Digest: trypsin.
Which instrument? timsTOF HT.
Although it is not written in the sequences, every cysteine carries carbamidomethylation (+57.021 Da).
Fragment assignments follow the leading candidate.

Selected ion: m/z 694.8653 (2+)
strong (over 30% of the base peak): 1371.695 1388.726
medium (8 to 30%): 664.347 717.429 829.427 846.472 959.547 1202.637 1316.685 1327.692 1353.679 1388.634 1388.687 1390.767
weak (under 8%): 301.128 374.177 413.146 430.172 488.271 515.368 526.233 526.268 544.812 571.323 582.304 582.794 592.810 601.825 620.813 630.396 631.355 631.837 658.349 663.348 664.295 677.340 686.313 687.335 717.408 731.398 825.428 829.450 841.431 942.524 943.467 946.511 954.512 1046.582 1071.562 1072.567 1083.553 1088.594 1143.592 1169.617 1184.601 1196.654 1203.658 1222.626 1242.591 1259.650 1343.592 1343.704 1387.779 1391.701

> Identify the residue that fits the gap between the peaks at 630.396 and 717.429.
Spacing 87.033 -> serine (S), residue mass 87.032.

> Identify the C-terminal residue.
Lysine, written K.

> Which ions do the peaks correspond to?
* 515.368 = y4
* 630.396 = y5 +D
* 717.429 = y6 +S
* 846.472 = y7 +E
* 959.547 = y8 +L
* 1088.594 = y9 +E
* 1202.637 = y10 +N
* 601.825 = y10++
* 301.128 = b2 +WN
* 430.172 = b3 +E
* 1242.591 = b10
* 829.450 = y7-NH3
* 942.524 = y8-NH3
* 1071.562 = y9-NH3
* 592.810 = y10-H2O++
* 413.146 = b3-NH3
* 526.233 = b4-NH3
* 1072.567 = y9-NH3 M+1

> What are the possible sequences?
WNELESDVLRK, probability 0.99

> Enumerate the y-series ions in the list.
y4, y5, y6, y7, y8, y9 and y10.

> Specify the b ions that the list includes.
b2, b3 and b10.

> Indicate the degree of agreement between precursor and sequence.
The m/z calculates to 694.8621, so the error is +4.7 ppm.

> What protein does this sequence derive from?
LysM peptidoglycan-binding domain-containing protein (D1632_07325, A0A3M7LBL0), residues 274 to 284.